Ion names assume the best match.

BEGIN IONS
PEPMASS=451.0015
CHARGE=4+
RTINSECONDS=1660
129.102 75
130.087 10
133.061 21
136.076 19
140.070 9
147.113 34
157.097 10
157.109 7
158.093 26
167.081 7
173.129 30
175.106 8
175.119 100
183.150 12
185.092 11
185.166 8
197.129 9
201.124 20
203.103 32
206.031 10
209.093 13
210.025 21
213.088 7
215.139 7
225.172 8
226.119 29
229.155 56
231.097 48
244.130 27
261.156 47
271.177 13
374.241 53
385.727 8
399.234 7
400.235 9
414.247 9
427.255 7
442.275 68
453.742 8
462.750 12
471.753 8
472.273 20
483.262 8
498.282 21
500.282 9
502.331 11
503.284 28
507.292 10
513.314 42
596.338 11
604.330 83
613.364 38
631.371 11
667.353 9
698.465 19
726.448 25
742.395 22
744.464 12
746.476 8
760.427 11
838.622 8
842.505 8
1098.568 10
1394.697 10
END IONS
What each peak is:
129.102  y1-H2O
130.087  y1-NH3
147.113  y1
244.130  y2-NH3
261.156  y2
374.241  y3
414.247  b3
462.750  b9-H2O++
471.753  b9++
503.284  y4
604.330  y5
667.353  b6-H2O
760.427  y7
Shortlist: {"RKEPSSLGSVGVTEINK": "almost certain"}
Precursor mass error: +1.5 ppm; Share of listed intensity explained: 30%; Cleavages seen: 8 of 16; Protein's organism: Homo sapiens; Measured neutral mass: 1799.977 Da; Order not fixed by the main ion series: R1-E3, P4-S9, G11-V12

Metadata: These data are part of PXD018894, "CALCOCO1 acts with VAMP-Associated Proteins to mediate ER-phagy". Species: Homo sapiens. The sample: strain: Flp-In T-REx HEK293; material: cell lysate; genotype: stable expression of EGFP-CALCOCO1; treatment: bait: EGFP-CALCOCO1; extract: GFP immunoprecipitate. Proteins were cut into peptides with trypsin. MS/MS on Q Exactive, fragmentation by HCD.